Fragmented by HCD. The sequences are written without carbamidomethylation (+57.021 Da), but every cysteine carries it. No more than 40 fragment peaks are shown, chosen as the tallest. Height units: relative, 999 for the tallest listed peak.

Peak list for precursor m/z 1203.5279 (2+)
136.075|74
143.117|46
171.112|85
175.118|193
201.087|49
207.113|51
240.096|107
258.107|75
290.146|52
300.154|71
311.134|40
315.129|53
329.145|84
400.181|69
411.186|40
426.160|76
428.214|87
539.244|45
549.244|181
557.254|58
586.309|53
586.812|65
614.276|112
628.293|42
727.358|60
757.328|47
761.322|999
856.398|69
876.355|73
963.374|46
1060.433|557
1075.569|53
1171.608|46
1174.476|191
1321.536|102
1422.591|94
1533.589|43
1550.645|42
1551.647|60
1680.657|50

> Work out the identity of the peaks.
175.118 y1 +R; 290.146 y2 +D; 549.244 y4 +CV; 761.322 y6 +PD; 876.355 y7 +D; 963.374 y8 +S; 1060.433 y9 +P; 1174.476 y10 +N; 1321.536 y11 +F; 1422.591 y12 +T; 1550.645 y13 +Q; 171.112 b2 +VA; 300.154 b3 +E; 428.214 b4 +Q; 614.276 b6 +AD; 727.358 b7 +L; 856.398 b8 +E; 411.186 b4-NH3; 143.117 a2; 201.087 int(AE); 240.096 int(EQ-H2O); 258.107 int(EQ); 311.134 int(AEQ-H2O); 315.129 int(QAD); 329.145 int(AEQ); 400.181 int(AEQA); 1551.647 y13+i

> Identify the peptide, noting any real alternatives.
VAEQADLEQTFNPSDPDCVDR, 99%

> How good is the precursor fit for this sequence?
Theory gives m/z 1203.5293; the error is then -1.2 ppm.